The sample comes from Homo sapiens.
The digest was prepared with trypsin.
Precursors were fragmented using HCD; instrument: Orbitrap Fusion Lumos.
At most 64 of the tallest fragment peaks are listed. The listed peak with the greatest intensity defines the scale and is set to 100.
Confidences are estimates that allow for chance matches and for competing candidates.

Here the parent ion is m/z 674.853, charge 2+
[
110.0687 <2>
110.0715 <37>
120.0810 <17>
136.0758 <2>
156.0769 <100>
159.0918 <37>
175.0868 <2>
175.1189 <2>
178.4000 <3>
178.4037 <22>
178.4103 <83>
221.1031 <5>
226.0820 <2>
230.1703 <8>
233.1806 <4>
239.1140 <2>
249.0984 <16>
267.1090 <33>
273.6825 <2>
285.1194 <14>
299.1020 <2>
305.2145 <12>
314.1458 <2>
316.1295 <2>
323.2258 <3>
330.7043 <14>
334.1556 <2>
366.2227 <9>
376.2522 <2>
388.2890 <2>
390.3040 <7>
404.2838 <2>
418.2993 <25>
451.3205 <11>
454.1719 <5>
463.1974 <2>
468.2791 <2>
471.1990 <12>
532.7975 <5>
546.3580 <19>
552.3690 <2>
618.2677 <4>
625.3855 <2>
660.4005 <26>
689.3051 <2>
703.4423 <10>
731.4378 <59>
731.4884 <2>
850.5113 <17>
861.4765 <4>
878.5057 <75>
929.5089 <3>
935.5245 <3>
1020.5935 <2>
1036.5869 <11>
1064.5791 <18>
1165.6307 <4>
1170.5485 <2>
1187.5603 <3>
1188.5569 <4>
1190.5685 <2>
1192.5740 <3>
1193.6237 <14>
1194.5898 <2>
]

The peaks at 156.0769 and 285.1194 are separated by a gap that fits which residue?
Observed 129.0425, residue mass 129.0426, matched to glutamate (E).

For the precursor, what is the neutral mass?
Evaluating 2 × (m/z − 1.00728) gives 1347.691 Da.

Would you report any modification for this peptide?
Yes. To report: a TMTpro tag on the N-terminus.

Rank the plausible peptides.
[TMTpro]-LQNAFWEH (very strong)

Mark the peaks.
110.0715 imm H; 120.0810 imm F; 156.0769 y1; 159.0918 imm W; 267.1090 y2-18; 285.1194 y2; 305.2145 whole tag; 314.1458 int QNA; 316.1295 int WE; 334.1556 int FW; 390.3040 a1; 418.2993 b1; 463.1974 int FWE; 471.1990 y3; 546.3580 b2; 618.2677 y4; 660.4005 b3; 689.3051 y5; 703.4423 a4; 731.4378 b4; 850.5113 a5; 861.4765 b5-17; 878.5057 b5; 1036.5869 a6; 1064.5791 b6; 1165.6307 a7; 1193.6237 b7

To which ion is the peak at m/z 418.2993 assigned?
At m/z 418.2993: b1, corresponding to the first residue (L), charge 1+.